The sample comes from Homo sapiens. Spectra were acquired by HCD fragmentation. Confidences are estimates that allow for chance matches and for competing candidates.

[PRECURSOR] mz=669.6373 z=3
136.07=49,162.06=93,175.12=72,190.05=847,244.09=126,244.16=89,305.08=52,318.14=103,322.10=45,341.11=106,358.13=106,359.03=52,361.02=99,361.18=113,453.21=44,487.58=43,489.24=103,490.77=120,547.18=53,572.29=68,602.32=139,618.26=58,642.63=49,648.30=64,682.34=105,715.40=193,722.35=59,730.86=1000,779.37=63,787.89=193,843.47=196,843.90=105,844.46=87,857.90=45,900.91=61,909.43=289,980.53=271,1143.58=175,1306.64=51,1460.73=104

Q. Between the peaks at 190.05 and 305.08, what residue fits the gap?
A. Between the peaks lies a gap of 115.03, matching aspartate (D), for which the residue mass is 115.03.

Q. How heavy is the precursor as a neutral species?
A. Computed: 2005.890 Da. Method: (m/z − 1.00728) × 3.

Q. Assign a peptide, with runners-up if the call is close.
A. [Acetyl]-M[Oxidation]DQNPGYYHQLLQGER
P(correct): 99%
Alternatives: n/a

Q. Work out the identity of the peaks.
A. y1 175.12 | y3 361.18 | y4 489.24 | y5 602.32 | y6 715.40 | y7 843.47 | y8 980.53 | y8++ 490.77 | y9 1143.58 | y9++ 572.29 | y10 1306.64 | y11++ 682.34 | y12 1460.73 | y12++ 730.86 | y13++ 787.89 | y15++ 909.43 | b1 190.05 | b2 305.08 | b4 547.18 | y12-NH3++ 722.35 | y13-NH3++ 779.37 | y15-NH3++ 900.91 | a1 162.06 | prec-CH4SO+++ 648.30 | internal DQ 244.09 | internal PGY 318.14 | internal DQN 358.13 | internal PGYYH 618.26 | immonium Y 136.07

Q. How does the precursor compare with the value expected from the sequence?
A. Calc. m/z 669.6390, error -2.6 ppm.